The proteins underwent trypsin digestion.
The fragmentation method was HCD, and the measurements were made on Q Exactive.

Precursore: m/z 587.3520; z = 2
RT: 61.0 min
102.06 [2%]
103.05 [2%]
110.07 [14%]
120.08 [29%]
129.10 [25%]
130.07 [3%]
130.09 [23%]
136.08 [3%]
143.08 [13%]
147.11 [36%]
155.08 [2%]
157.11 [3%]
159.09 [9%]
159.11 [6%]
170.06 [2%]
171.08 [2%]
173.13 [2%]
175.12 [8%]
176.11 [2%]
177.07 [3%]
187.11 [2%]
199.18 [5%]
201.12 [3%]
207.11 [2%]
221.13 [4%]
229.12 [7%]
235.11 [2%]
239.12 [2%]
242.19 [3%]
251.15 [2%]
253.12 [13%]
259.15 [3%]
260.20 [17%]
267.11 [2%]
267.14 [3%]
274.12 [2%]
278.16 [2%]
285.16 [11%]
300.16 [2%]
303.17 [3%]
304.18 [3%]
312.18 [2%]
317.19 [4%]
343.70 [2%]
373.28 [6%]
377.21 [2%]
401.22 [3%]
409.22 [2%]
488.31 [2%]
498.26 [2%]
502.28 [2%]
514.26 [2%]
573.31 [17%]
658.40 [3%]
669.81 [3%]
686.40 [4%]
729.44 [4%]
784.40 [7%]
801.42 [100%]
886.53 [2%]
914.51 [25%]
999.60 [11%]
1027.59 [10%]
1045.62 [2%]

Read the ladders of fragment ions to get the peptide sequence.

The precursor has m/z 587.3520 and charge 2+, which gives a neutral mass of 1172.689 Da.

Reading the y ions from the C-terminus, with water plus a proton (19.018) as the start:
y1 147.11: +128.09 = K
y2 260.20: +113.09 = L/I
y3 373.28: +113.08 = L/I
y4 488.31: +115.03 = D
From the end of the y ladder to the whole peptide (MH+): 685.39 = an unassigned stretch

b ladder, read from the N-terminal end, beginning with a proton (1.007):
b2 304.18: +303.17 = perhaps F + R (order unknown)
b4 502.28: +198.10 = perhaps P + T (order unknown)
b5 573.31: +71.03 = A
b6 686.40: +113.09 = L/I
b7 801.42: +115.02 = D
b8 914.51: +113.09 = L/I
b9 1027.59: +113.08 = L/I
MH+ - H2O - last b ion: 128.10 = K

Result: [gap 303.17][gap 198.10]ALDLLK, incomplete where a mass is shown. Leu and Ile weigh the same, so both are written L.

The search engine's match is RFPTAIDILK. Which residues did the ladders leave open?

- RF: calculated 303.170, observed 303.17
- PT: calculated 198.100, observed 198.10
The whole peptide comes to 1172.692 Da, against 1172.689 measured.

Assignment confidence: 99%
Ion assignments: 120.08 (immonium F); 129.10 (y1-H2O); 130.09 (y1-NH3); 147.11 (y1); 201.12 (internal-ID-CO); 229.12 (internal-ID); 242.19 (y2-H2O); 260.20 (y2); 278.16 (b5-H2O^2+); 300.16 (internal-AID); 304.18 (b2); 343.70 (b6^2+); 373.28 (y3); 401.22 (b7^2+); 488.31 (y4); 498.26 (internal-PTAID); 502.28 (b4); 573.31 (b5); 658.40 (a6); 686.40 (b6); 784.40 (b7-NH3); 801.42 (b7); 914.51 (b8); 999.60 (a9); 1027.59 (b9)